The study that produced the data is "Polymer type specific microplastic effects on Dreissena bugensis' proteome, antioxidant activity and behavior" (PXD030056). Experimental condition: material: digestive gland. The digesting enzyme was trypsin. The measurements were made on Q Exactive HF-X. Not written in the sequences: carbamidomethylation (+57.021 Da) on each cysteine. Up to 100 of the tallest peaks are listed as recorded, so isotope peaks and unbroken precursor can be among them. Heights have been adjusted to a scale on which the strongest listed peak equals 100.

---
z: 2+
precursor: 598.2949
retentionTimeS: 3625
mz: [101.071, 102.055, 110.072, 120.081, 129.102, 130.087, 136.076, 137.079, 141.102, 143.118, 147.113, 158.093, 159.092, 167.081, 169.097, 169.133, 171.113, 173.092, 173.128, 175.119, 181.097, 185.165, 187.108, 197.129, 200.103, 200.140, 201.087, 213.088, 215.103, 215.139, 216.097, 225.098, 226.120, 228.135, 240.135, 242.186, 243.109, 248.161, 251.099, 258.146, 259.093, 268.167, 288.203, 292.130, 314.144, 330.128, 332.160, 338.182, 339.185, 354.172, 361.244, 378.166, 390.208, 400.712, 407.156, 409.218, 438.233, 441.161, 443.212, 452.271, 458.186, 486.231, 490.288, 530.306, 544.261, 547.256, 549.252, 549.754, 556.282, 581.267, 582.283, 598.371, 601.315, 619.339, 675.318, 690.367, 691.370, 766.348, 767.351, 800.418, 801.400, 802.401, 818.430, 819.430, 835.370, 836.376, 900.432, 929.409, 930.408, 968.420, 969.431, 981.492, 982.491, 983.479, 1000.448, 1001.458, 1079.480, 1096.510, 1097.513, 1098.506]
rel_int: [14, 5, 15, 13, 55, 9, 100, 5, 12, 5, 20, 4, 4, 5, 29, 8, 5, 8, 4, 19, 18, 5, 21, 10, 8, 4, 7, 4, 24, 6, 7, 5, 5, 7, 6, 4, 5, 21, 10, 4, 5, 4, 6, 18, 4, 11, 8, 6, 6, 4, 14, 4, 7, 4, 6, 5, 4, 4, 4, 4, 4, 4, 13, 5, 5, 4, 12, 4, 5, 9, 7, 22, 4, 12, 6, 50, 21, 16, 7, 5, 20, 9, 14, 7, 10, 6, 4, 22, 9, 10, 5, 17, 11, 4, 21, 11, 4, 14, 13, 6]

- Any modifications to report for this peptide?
  None to report.

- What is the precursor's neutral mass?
  The neutral mass is 1194.575 Da, from (m/z − 1.00728) × 2.

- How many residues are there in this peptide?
  Residue count: 10.

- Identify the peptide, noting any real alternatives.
  VDYQAEELTK (almost certain)

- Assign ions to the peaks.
  y1 (147.113) | y2 (248.161) | y3 (361.244) | y4 (490.288) | y6 (690.367) | y7 (818.430) | y8 (981.492) | y9 (1096.510) | b2 (215.103) | b3 (378.166) | y1-H2O (129.102) | y1-NH3 (130.087) | y5-H2O (601.315) | y7-H2O (800.418) | y7-NH3 (801.400) | y7-H2O++ (400.712) | y9-NH3 (1079.480) | a2 (187.108) | internal AEE (330.128) | internal DYQ (407.156) | internal AEEL (443.212) | internal QAEE (458.186) | imm(Q) (101.071) | imm(E) (102.055) | imm(Y) (136.076) | imm(Y) isotope (137.079) | y6 isotope (691.370) | y7-NH3 isotope (802.401) | y7 isotope (819.430) | y8 isotope (982.491) | y9 isotope (1097.513) | y9 2nd isotope (1098.506)

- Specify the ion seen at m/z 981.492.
  m/z 981.492: y8, the last 8 residues (YQAEELTK), charge 1+.